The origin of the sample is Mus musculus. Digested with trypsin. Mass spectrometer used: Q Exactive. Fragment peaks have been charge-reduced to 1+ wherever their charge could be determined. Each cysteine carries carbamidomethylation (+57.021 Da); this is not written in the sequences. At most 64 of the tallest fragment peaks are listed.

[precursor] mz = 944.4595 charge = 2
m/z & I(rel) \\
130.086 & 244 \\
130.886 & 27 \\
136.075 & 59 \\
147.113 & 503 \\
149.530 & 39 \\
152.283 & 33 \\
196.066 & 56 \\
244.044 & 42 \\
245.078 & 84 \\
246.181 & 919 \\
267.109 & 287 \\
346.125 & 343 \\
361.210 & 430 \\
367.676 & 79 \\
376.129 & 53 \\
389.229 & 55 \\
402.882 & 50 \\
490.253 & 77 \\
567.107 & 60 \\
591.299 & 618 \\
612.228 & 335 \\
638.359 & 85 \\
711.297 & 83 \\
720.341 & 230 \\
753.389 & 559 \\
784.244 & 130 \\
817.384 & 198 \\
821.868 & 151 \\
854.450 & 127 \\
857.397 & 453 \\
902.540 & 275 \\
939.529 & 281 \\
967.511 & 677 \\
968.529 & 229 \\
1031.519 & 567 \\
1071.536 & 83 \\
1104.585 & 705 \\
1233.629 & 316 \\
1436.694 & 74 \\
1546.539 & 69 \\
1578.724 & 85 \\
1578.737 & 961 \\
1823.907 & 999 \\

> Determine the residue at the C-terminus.
K (lysine).

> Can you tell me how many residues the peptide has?
The peptide is 16 residues long.

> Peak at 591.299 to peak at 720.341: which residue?
Taking the difference yields 129.042, in agreement with glutamate (E), residue mass 129.043.

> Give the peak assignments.
147.11 y1
246.18 y2
361.21 y3
490.25 y4
591.30 y5
720.34 y6
857.40 y7
1071.54 y9
817.38 b7
1031.52 b9
821.87 b14^2
130.09 y1-NH3
638.36 b6-CH4SO
753.39 b7-CH4SO
1104.59 b10-CH4SO
1233.63 b11-CH4SO
1578.74 b14-CH4SO
346.13 internal TED

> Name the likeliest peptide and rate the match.
LGLM[+15.9949]RDDTLHETEDVK, probability 0.99

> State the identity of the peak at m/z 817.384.
You are looking at b7 at m/z 817.384, which corresponds to the first 7 residues (LGLMRDD), charge 1+.

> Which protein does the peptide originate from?
Cytochrome b-c1 complex subunit 7 (Uqcrb, Q9D855), residues 30 to 45.